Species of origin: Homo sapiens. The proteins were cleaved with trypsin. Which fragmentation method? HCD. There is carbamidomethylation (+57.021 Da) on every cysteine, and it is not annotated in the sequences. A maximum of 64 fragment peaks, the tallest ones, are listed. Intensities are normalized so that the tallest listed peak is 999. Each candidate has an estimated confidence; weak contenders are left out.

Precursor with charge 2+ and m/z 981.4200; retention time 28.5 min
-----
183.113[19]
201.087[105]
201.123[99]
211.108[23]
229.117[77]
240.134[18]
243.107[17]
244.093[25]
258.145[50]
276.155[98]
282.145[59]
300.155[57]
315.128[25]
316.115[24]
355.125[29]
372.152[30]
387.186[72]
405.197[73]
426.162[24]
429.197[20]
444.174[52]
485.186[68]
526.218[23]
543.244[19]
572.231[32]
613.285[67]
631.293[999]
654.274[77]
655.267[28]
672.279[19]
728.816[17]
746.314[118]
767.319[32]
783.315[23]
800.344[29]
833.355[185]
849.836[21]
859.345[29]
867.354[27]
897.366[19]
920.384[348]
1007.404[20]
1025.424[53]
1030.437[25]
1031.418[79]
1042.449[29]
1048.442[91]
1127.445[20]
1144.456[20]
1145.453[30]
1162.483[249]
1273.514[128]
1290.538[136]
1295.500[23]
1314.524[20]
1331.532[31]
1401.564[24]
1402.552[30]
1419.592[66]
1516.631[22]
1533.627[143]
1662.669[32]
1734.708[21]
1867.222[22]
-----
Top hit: EVAENQ(deam)QNQSSDPEEEK (confidence 0.98)
Molecular formula: C77H120N22O38
Calculated mass: 1960.8134 Da
Protein match: Band 4.1-like protein 2 (EPB41L2, O43491)
Protein positions: 29-45
Taxon: Homo sapiens
Precursor neutral mass: 1960.825 Da
Matched peaks: 276.16 [y(2)], 405.20 [y(3)], 631.29 [y(5)], 746.31 [y(6)], 833.36 [y(7)], 920.38 [y(8)], 1048.44 [y(9)], 1162.48 [y(10)], 1290.54 [y(11)], 1419.59 [y(12)], 1533.63 [y(13)], 767.32 [y(13) 2+], 1662.67 [y(14)], 867.35 [y(15) 2+], 229.12 [b(2)], 300.16 [b(3)], 429.20 [b(4)], 543.24 [b(5)], 672.28 [b(6)], 800.34 [b(7)], 1042.45 [b(9)], 1331.53 [b(12)], 258.15 [y(2)-H2O], 387.19 [y(3)-H2O], 613.29 [y(5)-H2O], 1030.44 [y(9)-H2O], 1031.42 [y(9)-NH3], 1145.45 [y(10)-NH3], 1273.51 [y(11)-NH3], 1401.56 [y(12)-H2O], 1402.55 [y(12)-NH3], 211.11 [b(2)-H2O], 282.15 [b(3)-H2O], 526.22 [b(5)-NH3], 654.27 [b(6)-H2O], 783.32 [b(7)-NH3], 897.37 [b(8)-NH3], 1025.42 [b(9)-NH3], 1314.52 [b(12)-NH3], 201.12 [a(2)], 201.09 [int(AE)], 243.11 [int(QN)], 244.09 [int(EN)], 315.13 [int(AEN)], 372.15 [int(NQ(deam)Q)], 444.17 [int(AENQ(deam))], 485.19 [int(PEEE)]